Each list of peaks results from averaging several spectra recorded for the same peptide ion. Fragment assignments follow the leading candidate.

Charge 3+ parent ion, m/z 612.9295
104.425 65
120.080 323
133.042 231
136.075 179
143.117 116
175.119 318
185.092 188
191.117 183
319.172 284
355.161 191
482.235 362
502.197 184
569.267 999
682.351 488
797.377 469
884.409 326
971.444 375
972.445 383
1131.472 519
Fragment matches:
  175.119 y1 +R
  319.172 y3 +GS
  482.235 y4 +Y
  569.267 y5 +S
  682.351 y6 +L
  797.377 y7 +D
  884.409 y8 +S
  971.444 y9 +S
  1131.472 y10 +C[Carbamidomethyl]
  185.092 b2 +[Acetyl]-AA
  355.161 b4-H2O
  502.197 b5-H2O
  133.042 Imm-C(cam)
  136.075 Imm-Y
  972.445 y9 isotope
Candidates, best first:
1) [Acetyl]-AASTM[Oxidation]SVC[Carbamidomethyl]SSDLSYGSR (very high, 99%)
Bond coverage: 10 of 16

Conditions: Sampled organism(s): Homo sapiens. Fragmentation = HCD.